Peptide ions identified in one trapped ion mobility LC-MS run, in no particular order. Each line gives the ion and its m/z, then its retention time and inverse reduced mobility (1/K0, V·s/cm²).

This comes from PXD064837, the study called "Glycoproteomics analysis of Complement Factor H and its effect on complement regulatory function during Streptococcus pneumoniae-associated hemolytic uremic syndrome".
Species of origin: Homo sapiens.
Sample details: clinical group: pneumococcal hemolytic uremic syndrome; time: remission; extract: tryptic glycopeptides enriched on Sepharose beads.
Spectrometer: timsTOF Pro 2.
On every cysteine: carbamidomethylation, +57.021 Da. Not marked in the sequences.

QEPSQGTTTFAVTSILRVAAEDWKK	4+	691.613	20.2	0.936